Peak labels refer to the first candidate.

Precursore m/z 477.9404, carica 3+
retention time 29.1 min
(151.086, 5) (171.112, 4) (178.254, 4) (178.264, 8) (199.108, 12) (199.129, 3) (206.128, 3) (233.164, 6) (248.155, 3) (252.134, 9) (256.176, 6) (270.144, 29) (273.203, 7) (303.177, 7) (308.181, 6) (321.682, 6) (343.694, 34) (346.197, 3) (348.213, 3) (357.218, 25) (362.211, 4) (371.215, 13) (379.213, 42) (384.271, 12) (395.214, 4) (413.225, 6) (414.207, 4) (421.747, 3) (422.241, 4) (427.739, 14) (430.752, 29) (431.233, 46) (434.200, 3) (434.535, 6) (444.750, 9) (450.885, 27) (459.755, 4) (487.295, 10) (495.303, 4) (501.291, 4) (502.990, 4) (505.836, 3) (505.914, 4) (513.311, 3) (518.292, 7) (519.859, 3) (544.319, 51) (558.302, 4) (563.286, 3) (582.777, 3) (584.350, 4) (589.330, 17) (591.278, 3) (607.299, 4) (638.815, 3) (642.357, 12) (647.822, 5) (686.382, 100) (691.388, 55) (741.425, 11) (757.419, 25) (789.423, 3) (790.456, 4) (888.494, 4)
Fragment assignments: 303.177 [y2 +QR], 431.233 [y3 +Q], 544.319 [y4 +I], 691.388 [y5 +F], 346.197 [y5²⁺], 790.456 [y6 +V], 256.176 [b2 +RV], 384.271 [b3 +K], 513.311 [b4 +E], 642.357 [b5 +E], 321.682 [b5²⁺], 741.425 [b6 +V], 371.215 [b6²⁺], 888.494 [b7 +F], 444.750 [b7²⁺], 501.291 [b8²⁺ +I], 413.225 [y3-H2O], 414.207 [y3-NH3], 495.303 [b4-H2O], 248.155 [b4-H2O²⁺], 362.211 [b6-H2O²⁺]
Candidates: {"RVKEEVFIQQR": "99%"}
PTMs: none
Chemical formula: C63H106N20O18
Calculated monoisotopic mass: 1430.7994 Da
Error: -0.0 ppm
Explained intensity: 35%
Backbone bonds with an ion: 8 of 10
Source protein: von Willebrand factor (VWF, P04275)

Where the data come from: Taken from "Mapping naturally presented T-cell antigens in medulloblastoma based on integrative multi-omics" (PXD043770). Species sampled: Homo sapiens. Conditions of this sample: material: brain tumor tissue; clinical group: medulloblastoma; extract: HLA class I immunoprecipitation (W6/32). The peptides went into the measurement without being digested by a protease. MS/MS on Orbitrap Fusion Lumos, fragmentation by CID.